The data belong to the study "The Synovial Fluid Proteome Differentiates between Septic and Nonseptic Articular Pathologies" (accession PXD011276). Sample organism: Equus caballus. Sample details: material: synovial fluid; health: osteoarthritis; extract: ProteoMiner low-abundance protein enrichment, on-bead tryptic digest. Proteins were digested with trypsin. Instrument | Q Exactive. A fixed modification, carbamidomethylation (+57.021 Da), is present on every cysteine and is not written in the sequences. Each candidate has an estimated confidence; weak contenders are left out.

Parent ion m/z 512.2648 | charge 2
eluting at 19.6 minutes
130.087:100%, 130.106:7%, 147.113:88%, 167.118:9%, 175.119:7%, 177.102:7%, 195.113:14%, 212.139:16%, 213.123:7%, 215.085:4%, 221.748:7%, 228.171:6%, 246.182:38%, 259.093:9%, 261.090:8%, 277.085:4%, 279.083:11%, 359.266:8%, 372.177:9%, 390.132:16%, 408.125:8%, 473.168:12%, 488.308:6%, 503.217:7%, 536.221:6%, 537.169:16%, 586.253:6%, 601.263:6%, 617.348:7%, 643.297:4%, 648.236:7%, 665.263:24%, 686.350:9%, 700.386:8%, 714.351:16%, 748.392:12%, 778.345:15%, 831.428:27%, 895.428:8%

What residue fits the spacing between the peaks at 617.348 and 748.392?
The match is methionine (M): gap 131.044, residue mass 131.040.

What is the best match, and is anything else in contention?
{"KM[+15.9949]MEEIVK": "95%", "KMM[+15.9949]EEIVK": "5%"}
The site of the modification is ambiguous.

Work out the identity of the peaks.
147.11 = y1+, 246.18 = y2+, 359.27 = y3+, 488.31 = y4+, 617.35 = y5+, 748.39 = y6+, 895.43 = y7+, 536.22 = b4+, 665.26 = b5+, 778.35 = b6+, 130.09 = y1-NH3+, 228.17 = y2-H2O+, 831.43 = y7-CH4SO+, 212.14 = b2-CH4SO+, 601.26 = b5-CH4SO+, 648.24 = b5-NH3+, 714.35 = b6-CH4SO+, 259.09 = EE internal, 261.09 = ME internal, 279.08 = M[+15.9949]M internal, 372.18 = EEI internal, 390.13 = MEE internal, 408.13 = M[+15.9949]ME internal, 503.22 = MEEI internal, 537.17 = M[+15.9949]MEE internal

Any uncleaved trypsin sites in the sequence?
Total missed: 1 (after K1).